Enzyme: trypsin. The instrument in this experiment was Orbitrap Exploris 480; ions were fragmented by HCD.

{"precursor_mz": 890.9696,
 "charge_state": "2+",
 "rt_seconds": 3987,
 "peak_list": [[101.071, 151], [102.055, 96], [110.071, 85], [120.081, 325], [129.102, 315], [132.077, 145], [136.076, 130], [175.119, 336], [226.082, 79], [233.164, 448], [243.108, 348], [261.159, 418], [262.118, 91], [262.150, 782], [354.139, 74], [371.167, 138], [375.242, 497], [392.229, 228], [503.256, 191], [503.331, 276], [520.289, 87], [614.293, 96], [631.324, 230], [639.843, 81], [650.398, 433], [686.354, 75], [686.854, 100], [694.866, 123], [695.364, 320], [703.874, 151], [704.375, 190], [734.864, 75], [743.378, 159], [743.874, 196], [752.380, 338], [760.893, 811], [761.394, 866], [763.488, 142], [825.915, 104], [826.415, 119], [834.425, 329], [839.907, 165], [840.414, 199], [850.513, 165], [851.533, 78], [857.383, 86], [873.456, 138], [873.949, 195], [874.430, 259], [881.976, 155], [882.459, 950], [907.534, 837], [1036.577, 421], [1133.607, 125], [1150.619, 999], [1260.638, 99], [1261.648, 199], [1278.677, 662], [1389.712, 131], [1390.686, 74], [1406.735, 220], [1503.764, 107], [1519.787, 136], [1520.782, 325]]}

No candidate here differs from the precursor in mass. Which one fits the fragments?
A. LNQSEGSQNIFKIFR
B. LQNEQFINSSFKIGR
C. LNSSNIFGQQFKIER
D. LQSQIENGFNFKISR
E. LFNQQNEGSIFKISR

Answer: E

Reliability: near certain
Fragment ions: 101.071 [imm. Q]; 102.055 [imm. E]; 120.081 [imm. F]; 175.119 [y1]; 233.164 [a2]; 243.108 [internal NQ]; 261.159 [b2]; 262.118 [internal FN]; 262.150 [y2]; 371.167 [internal NQQ]; 503.256 [b4]; 503.331 [y4]; 614.293 [b5-17]; 631.324 [b5]; 639.843 [y11^2+]; 650.398 [y5]; 694.866 [y12-18^2+]; 695.364 [y12-17^2+]; 703.874 [y12^2+]; 704.375 [y12^2+ isotope]; 752.380 [y13-17^2+]; 760.893 [y13^2+]; 761.394 [y13^2+ isotope]; 763.488 [y6]; 825.915 [y14-17^2+]; 826.415 [y14-17^2+ isotope]; 834.425 [y14^2+]; 850.513 [y7]; 857.383 [b7-17]; 882.459 [parent-17^2+]; 907.534 [y8]; 1036.577 [y9]; 1150.619 [y10]; 1261.648 [y11-17]; 1278.677 [y11]; 1389.712 [y12-17]; 1406.735 [y12]; 1503.764 [y13-17]; 1519.787 [b13]; 1520.782 [y13]